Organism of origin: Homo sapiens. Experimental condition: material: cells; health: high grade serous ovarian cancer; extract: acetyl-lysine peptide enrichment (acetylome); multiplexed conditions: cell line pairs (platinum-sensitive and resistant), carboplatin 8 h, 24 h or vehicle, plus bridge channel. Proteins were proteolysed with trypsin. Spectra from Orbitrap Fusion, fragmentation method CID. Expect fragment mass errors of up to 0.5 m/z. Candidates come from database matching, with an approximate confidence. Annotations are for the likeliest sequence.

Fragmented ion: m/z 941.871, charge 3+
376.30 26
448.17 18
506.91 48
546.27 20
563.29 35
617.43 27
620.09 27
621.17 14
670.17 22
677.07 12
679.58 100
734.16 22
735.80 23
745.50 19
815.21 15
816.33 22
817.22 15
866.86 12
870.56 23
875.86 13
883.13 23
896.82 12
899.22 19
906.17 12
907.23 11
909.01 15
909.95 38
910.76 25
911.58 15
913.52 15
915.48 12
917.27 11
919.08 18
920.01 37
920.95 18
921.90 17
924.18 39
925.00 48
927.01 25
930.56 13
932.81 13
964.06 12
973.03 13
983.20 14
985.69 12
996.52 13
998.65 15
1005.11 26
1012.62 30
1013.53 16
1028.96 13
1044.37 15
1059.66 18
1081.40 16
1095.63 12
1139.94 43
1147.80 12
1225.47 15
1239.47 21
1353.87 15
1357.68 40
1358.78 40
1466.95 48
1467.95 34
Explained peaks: 376.30 y1 +K[+229.1629]; 546.27 y2 +K[+42.0106]; 617.43 y3 +A; 745.50 y4 +Q; 1059.66 y8; 1357.68 y11 +PNS; 679.58 y11²⁺; 735.80 y12²⁺ +L; 913.52 b8; 1012.62 b9 +V; 506.91 b9²⁺; 1353.87 b12 +LLD; 1466.95 b13 +L; 734.16 b13²⁺; 883.13 b16²⁺ +PNS; 1139.94 b22²⁺; 1013.53 b9 13C; 1358.78 y11 13C; 1467.95 b13 13C
Ranking: {"[+229.1629]-LVGQGASAVLLDLPNSGGEAQAK[+42.0106]K[+229.1629]": "90%"}
Chemical formula: C118[13C]8H213N31[15N]2O39; Calculated mass: 2822.5908 Da; Bond coverage: 9 of 23; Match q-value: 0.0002; Observed mass: 2822.591 Da